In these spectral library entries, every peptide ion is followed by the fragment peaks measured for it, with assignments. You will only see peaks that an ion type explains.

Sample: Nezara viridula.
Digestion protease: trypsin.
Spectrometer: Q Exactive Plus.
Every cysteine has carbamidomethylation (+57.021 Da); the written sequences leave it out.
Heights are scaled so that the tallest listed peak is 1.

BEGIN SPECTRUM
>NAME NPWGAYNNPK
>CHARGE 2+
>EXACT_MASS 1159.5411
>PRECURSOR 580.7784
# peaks
84.08  0.04 <immonium K-NH3>
129.10  0.02 <y1-H2O>
136.08  0.01 <immonium Y>
147.11  0.02 <y1>
159.09  0.35 <immonium W>
184.11  0.14 <a2>
194.09  0.01 <b2-H2O>
195.08  0.16 <b2-NH3>
212.10  0.09 <b2>
226.16  0.02 <y2-H2O>
244.11  0.02 <int WG>
244.17  0.18 <y2>
256.14  0.10 <int PW-CO>
278.11  0.02 <int YN>
284.14  0.10 <int PW>
358.21  0.06 <y3>
380.18  0.02 <b3-H2O>
381.16  0.12 <b3-NH3>
398.18  0.13 <b3>
438.18  0.02 <b4-NH3>
466.72  0.18 <y8-NH3^2>
472.25  0.10 <y4>
475.23  0.02 <y8^2>
509.21  0.02 <b5-NH3>
523.76  0.22 <y9^2>
571.77  0.07 <precursor-H2O^2>
635.31  0.15 <y5>
706.35  0.14 <y6>
746.34  0.02 <y7-NH3>
763.37  1.00 <y7>
786.32  0.01 <b7-NH3>
917.39  0.01 <b8>
932.42  0.05 <y8-NH3>
949.45  0.27 <y8>
END SPECTRUM
Match probability: 99%

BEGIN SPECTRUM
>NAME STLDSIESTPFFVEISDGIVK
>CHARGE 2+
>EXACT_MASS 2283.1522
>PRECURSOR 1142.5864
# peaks
246.18  0.07 <y2>
284.16  0.11 <b3-H2O>
330.17  0.07 <int TLD>
416.29  0.06 <y4>
417.20  0.20 <b4>
486.22  0.08 <b5-H2O>
504.22  0.08 <b5>
599.30  0.08 <b6-H2O>
618.34  0.23 <y6>
620.30  0.06 <int PFFVE>
731.42  0.07 <y7>
959.54  0.09 <y9>
1106.61  0.07 <y10>
1350.73  1.00 <y12>
1538.81  0.32 <y14>
1667.86  0.32 <y15>
END SPECTRUM
Match probability: 99%